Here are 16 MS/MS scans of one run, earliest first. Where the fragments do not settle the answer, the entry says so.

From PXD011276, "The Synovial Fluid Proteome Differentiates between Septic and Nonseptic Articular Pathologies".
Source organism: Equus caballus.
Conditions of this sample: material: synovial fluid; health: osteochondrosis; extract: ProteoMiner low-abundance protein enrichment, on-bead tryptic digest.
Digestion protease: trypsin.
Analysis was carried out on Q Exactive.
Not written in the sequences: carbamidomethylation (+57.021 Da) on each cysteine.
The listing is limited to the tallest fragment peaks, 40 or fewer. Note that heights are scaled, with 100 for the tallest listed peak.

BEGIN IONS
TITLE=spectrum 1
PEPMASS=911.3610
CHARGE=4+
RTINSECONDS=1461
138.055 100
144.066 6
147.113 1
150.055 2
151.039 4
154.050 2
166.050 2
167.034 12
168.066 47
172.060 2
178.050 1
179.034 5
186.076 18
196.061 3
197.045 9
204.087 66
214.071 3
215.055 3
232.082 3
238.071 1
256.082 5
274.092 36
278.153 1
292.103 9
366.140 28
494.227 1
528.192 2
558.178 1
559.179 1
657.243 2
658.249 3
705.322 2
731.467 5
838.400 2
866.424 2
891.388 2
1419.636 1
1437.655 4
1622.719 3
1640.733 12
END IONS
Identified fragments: oxonium HexNAc fragment 138.055, oxonium HexNAc 204.087, oxonium HexNAc-2H2O 168.066, oxonium NeuAc-H2O 274.092, oxonium HexHexNAc 366.140, oxonium HexNAc-H2O 186.076, Y1 1640.733, oxonium NeuAc 292.103, oxonium HexNAc fragment 144.066, Y0 1437.655, oxonium HexHexNAcNeuAc 657.243, y7 838.400, oxonium Hex2HexNAc 528.192, y4 494.227, y1 147.113, y2 278.153
Ranking:
  EGALN[Glycan:HexNAc4Hex5NeuAc2]DTKDSEMK (good)
Bonds covered: 4 of 12
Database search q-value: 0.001
Residues the ladder does not order: E1-D6, T7-D9, S10-E11

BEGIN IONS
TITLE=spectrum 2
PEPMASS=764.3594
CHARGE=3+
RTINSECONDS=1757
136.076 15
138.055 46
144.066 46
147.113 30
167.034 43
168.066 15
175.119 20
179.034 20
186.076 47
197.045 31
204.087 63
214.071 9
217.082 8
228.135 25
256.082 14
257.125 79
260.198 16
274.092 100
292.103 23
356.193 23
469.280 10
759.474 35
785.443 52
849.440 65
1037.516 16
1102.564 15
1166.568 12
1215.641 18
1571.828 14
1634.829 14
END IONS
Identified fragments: oxonium NeuAc-H2O 274.092, b3 257.125, y7 849.440, oxonium HexNAc 204.087, y7-CH4SO 785.443, oxonium HexNAc-H2O 186.076, oxonium HexNAc fragment 138.055, oxonium HexNAc fragment 144.066, int. QV 228.135, b4 356.193, oxonium NeuAc 292.103, y1 175.119, y11-CH4SO 1215.641, y9 1037.516, y10-CH4SO 1102.564, oxonium HexNAc-2H2O 168.066, Y0 1634.829, y10 1166.568, b5 469.280, int. ES 217.082
Ranking:
  GAQVLESTPPPHVM[Oxidation]R + O-linked sugar of composition HexNAc1Hex1NeuAc1 (+656.228 Da) (site open) (good)

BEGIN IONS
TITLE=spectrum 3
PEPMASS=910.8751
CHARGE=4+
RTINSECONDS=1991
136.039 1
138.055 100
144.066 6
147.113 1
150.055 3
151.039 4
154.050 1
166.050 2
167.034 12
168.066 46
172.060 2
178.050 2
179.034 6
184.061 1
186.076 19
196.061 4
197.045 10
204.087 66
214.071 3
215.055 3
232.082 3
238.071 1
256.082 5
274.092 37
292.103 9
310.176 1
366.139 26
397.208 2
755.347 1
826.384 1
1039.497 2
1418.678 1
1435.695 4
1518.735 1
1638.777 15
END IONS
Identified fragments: oxonium HexNAc fragment 138.055, oxonium HexNAc 204.087, oxonium HexNAc-2H2O 168.066, oxonium NeuAc-H2O 274.092, oxonium HexHexNAc 366.139, oxonium HexNAc-H2O 186.076, Y1 1638.777, oxonium NeuAc 292.103, oxonium HexNAc fragment 144.066, Y0 1435.695, y3 397.208, b9 1039.497, b7 826.384, y1 147.113, b6 755.347, y2 310.176
Ranking:
  IEFNHNAN[Glycan:HexNAc4Hex5NeuAc2]VSYK (good)
Bonds covered: 5 of 11
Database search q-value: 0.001
Residues the ladder does not order: I1-N6, N8-V9

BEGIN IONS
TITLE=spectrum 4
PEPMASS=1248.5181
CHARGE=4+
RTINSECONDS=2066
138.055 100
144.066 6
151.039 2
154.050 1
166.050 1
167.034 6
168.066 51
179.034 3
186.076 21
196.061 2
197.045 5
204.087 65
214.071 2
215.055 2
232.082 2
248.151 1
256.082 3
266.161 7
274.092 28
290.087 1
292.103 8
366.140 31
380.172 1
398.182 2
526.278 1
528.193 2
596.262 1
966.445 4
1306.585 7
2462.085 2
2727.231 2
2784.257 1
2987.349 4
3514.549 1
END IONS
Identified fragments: no ion series assigned
Ranking: unknown

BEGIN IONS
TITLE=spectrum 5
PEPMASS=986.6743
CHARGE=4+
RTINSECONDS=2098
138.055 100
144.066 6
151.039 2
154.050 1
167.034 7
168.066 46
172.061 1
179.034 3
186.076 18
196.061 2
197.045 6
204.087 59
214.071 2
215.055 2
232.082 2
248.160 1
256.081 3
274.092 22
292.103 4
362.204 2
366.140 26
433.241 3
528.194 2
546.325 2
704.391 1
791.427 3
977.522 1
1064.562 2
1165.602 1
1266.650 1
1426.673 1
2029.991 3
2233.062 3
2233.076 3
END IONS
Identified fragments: oxonium HexNAc fragment 138.055, oxonium HexNAc 204.087, oxonium HexNAc-2H2O 168.066, oxonium HexHexNAc 366.140, oxonium NeuAc-H2O 274.092, oxonium HexNAc-H2O 186.076, oxonium HexNAc fragment 144.066, oxonium NeuAc 292.103, Y0 2029.991, y8 791.427, y4 433.241, Y1 2233.062, y3 362.204, oxonium Hex2HexNAc 528.194, y5 546.325, y11 1064.562, y10 977.522, y7 704.391, y14 1426.673, y2 248.160, y12 1165.602, y13 1266.650
Ranking:
  VKDFN[Glycan:HexNAc4Hex5NeuAc1]CTTSSVSSALANTK (good)
Bonds covered: 11 of 18
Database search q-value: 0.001
Residues the ladder does not order: V1-N5, S10-V11, S13-A14, T18-K19

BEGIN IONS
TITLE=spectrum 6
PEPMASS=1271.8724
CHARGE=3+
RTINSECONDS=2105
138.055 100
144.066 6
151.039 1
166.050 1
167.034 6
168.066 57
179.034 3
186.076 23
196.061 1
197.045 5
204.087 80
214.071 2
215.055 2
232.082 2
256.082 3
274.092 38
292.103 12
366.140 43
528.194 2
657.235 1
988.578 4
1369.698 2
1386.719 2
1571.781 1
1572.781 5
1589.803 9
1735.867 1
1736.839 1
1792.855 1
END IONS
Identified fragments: no ion series assigned
Ranking: unknown

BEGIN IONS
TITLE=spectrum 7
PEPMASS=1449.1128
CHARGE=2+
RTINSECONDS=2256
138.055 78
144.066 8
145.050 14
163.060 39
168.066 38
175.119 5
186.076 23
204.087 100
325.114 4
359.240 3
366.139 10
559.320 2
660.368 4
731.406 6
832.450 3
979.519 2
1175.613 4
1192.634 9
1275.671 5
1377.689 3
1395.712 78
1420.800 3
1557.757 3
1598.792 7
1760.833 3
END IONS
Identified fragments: oxonium HexNAc 204.087, Y1 1395.712, oxonium HexNAc fragment 138.055, oxonium HexNAc-2H2O 168.066, oxonium HexNAc-H2O 186.076, oxonium HexHexNAc 366.139, Y0 1192.634, oxonium HexNAc fragment 144.066, Y2 1598.792, y7 731.406, y1 175.119, y6 660.368, y8 832.450, Y3 1760.833, y3 359.240, y9 979.519, y5 559.320
Ranking:
  VN[Glycan:HexNAc2Hex8]FTATAEALR selected as M+2 (good)
Bonds covered: 7 of 10
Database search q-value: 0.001
Residues the ladder does not order: V1-N2, A7-E8, A9-L10

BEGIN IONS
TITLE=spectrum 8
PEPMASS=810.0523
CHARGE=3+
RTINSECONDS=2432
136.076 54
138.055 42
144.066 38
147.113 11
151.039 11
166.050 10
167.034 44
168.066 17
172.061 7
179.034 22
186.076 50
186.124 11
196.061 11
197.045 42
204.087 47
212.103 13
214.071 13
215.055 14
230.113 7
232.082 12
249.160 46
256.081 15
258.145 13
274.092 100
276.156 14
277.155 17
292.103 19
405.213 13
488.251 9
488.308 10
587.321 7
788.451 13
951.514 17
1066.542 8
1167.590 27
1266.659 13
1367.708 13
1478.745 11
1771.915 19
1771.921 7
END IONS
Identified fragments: oxonium NeuAc-H2O 274.092, imm(Y) 136.076, oxonium HexNAc-H2O 186.076, oxonium HexNAc 204.087, a2 249.160, oxonium HexNAc fragment 138.055, oxonium HexNAc fragment 144.066, y10 1167.590, Y0 1771.915, oxonium NeuAc 292.103, oxonium HexNAc-2H2O 168.066, b2 277.155, y8 951.514, y2 276.156, int. QT-H2O 212.103, y7 788.451, y2-H2O 258.145, y12 1367.708, y11 1266.659, b3 405.213, int. GK 186.124, y1 147.113, b13-H2O 1478.745, y4 488.308, b4-H2O 488.251, y9 1066.542, b5-H2O 587.321, int. QT 230.113
Ranking:
  YLQTVTDYGKDLVEK with O-linked sugar of composition HexNAc1Hex1NeuAc1 (+656.228 Da) (unlocalised) (good)

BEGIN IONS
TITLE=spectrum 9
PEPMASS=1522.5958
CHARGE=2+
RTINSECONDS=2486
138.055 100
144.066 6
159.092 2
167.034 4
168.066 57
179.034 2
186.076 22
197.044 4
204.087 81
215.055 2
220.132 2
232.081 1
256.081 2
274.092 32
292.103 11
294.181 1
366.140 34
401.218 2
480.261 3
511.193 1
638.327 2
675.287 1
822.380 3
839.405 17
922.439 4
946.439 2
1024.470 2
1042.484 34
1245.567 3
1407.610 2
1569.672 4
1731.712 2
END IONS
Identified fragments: oxonium HexNAc fragment 138.055, oxonium HexNAc 204.087, oxonium HexNAc-2H2O 168.066, oxonium HexHexNAc 366.140, Y1 1042.484, oxonium NeuAc-H2O 274.092, oxonium HexNAc-H2O 186.076, Y0 839.405, oxonium NeuAc 292.103, oxonium HexNAc fragment 144.066, Y4 1569.672, y3 480.261, Y2 1245.567, Y3 1407.610, Y5 1731.712, y5 638.327, imm(W) 159.092, y2 294.181, b6-H2O 675.287
Ranking:
  SN[Glycan:HexNAc4Hex5NeuAc2]GTWFK (good)
Bonds covered: 3 of 6
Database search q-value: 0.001
Residues the ladder does not order: S1-N2, G3-T4, F6-K7

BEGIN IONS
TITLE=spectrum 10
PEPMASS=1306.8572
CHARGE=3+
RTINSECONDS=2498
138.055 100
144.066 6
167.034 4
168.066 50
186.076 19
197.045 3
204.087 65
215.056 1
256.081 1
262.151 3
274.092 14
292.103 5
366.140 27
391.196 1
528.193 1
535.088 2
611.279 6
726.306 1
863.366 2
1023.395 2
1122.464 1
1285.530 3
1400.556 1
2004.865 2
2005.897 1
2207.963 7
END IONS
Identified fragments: oxonium HexNAc fragment 138.055, oxonium HexNAc 204.087, oxonium HexNAc-2H2O 168.066, oxonium HexHexNAc 366.140, oxonium HexNAc-H2O 186.076, oxonium NeuAc-H2O 274.092, Y1 2207.963, y5 611.279, oxonium HexNAc fragment 144.066, oxonium NeuAc 292.103, y10 1285.530, y2 262.151, y8 1023.395, Y0 2004.865, y7 863.366, y11 1400.556, b3 391.196, oxonium Hex2HexNAc 528.193, y6 726.306, y9 1122.464
Ranking:
  LN[Glycan:HexNAc4Hex5NeuAc1]YTLDYVCHDGYESR (good)
Bonds covered: 9 of 15
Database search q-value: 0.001
Residues the ladder does not order: L1-Y3, T4-L5, G12-E14, S15-R16

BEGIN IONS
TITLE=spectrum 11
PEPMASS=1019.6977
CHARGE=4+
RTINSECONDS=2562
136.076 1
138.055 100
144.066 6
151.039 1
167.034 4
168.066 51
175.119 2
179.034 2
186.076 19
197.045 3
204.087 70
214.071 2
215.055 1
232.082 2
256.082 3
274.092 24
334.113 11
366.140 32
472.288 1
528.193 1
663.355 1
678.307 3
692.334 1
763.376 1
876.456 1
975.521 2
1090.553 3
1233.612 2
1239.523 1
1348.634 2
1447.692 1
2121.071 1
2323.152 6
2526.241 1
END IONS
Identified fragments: oxonium HexNAc fragment 138.055, oxonium HexNAc 204.087, oxonium HexNAc-2H2O 168.066, oxonium HexHexNAc 366.140, oxonium HexNAc-H2O 186.076, Y1 2323.152, oxonium HexNAc fragment 144.066, b11 1090.553, y1 175.119, b10 975.521, oxonium Hex2HexNAc 528.193, imm(Y) 136.076, Y2 2526.241, b9 876.456, b7 692.334, b8 763.376
Ranking:
  YKGTAGNALVDGASQLVGENR carrying about 1956 Da of N-glycan of unsettled composition (good)

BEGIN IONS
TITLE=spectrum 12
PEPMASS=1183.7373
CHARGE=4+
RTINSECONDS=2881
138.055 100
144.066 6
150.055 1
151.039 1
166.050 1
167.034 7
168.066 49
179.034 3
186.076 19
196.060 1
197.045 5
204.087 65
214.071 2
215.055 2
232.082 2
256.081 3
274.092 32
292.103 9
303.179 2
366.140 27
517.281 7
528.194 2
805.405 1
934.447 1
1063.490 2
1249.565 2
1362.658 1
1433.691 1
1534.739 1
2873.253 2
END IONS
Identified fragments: no ion series assigned
Ranking: unassigned

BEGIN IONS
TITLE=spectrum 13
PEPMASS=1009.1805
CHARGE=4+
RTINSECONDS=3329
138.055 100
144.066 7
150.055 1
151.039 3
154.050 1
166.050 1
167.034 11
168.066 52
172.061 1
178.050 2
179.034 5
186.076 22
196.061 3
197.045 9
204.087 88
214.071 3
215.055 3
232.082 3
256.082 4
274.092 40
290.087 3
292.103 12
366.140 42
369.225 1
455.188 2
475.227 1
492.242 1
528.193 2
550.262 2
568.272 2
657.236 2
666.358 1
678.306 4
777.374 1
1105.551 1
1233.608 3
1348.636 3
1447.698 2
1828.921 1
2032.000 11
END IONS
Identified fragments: no ion series assigned
Ranking: unassigned

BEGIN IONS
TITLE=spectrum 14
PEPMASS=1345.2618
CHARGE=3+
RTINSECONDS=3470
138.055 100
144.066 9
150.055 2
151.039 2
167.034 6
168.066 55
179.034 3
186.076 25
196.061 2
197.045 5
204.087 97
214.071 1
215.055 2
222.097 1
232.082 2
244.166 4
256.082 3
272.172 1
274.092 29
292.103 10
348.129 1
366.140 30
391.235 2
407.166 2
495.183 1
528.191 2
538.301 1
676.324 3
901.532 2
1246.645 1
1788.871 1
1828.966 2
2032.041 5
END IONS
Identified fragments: oxonium HexNAc fragment 138.055, oxonium HexNAc 204.087, oxonium HexNAc-2H2O 168.066, oxonium HexHexNAc 366.140, oxonium NeuAc-H2O 274.092, oxonium HexNAc-H2O 186.076, oxonium NeuAc 292.103, oxonium HexNAc fragment 144.066, Y1 2032.041, y2 244.166, Y0 1828.966, y3 391.235, y7 901.532, oxonium Hex2HexNAc 528.191, y10 1246.645, y4 538.301
Ranking:
  VQGANLTEDHILFFPK, glycosylated (about 2205 Da of glycan, composition uncertain) (good)

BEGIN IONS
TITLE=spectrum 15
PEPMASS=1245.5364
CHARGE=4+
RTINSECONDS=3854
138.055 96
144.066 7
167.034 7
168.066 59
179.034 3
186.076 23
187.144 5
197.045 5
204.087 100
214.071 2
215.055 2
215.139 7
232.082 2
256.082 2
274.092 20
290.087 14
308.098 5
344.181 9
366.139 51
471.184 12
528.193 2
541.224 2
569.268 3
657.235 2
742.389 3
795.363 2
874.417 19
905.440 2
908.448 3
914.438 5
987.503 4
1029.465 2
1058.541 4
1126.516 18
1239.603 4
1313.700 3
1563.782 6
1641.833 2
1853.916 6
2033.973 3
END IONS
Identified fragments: no ion series assigned
Ranking: unknown

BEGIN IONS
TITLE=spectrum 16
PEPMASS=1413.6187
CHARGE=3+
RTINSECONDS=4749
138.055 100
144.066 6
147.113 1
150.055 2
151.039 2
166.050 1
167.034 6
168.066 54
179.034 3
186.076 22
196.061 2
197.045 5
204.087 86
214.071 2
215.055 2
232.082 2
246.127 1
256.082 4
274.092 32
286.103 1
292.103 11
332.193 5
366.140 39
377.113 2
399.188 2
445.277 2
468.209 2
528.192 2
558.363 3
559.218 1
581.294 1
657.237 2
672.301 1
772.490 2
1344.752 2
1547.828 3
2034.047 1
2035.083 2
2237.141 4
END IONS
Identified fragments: oxonium HexNAc fragment 138.055, oxonium HexNAc 204.087, oxonium HexNAc-2H2O 168.066, oxonium HexHexNAc 366.140, oxonium NeuAc-H2O 274.092, oxonium HexNAc-H2O 186.076, oxonium NeuAc 292.103, oxonium HexNAc fragment 144.066, y3 332.193, Y1 2237.141, y5 558.363, y12 1344.752, oxonium HexHexNAcNeuAc 657.237, y7 772.490, oxonium Hex2HexNAc 528.192, y4 445.277, b3 377.113, b5-H2O 559.218, Y0 2034.047, b6-H2O 672.301, y1 147.113
Ranking:
  TDCLSLPVFN[Glycan:HexNAc4Hex5NeuAc2]DTILIGQK (good)
Bonds covered: 7 of 17
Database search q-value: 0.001
Residues the ladder does not order: T1-C3, L4-L6, P7-D11, T12-I13, G16-Q17